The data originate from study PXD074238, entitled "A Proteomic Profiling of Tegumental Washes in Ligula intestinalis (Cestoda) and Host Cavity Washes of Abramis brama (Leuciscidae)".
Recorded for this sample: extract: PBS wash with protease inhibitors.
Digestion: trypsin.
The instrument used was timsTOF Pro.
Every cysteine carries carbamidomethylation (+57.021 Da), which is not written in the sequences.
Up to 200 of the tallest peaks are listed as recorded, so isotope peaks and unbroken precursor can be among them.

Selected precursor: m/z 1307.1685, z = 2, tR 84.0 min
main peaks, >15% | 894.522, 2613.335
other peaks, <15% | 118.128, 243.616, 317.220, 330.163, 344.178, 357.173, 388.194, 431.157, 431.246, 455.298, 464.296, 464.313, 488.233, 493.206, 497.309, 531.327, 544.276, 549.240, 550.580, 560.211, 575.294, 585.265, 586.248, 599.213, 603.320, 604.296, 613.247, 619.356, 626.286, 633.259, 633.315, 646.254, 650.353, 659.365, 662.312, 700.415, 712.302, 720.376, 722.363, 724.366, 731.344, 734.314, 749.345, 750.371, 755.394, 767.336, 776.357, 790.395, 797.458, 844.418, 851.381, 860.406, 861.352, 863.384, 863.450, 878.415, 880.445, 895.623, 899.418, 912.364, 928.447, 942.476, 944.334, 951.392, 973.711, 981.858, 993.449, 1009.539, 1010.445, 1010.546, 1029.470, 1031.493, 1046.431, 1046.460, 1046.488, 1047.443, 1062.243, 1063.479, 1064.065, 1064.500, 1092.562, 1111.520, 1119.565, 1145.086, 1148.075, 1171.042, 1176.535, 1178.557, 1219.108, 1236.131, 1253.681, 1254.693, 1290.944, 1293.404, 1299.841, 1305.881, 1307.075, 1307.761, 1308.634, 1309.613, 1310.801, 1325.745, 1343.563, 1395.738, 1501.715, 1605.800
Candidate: SE(me)LSGNFENAILAMLDPPHVFAVK - 35%; else other - 65%
Measured neutral mass: 2612.322 Da
Fragment assignments:
2613.335  parent
894.522  y8
1046.460  b10-NH3
1063.479  b10
1009.539  y9
317.220  y3
749.345  b7
731.344  b7-H2O
1176.535  b11
344.178  b3
700.415  y6
797.458  y7
861.352  b8-NH3
1010.546  y9 M+1
488.233  b5
1254.693  y11 M+1
1253.681  y11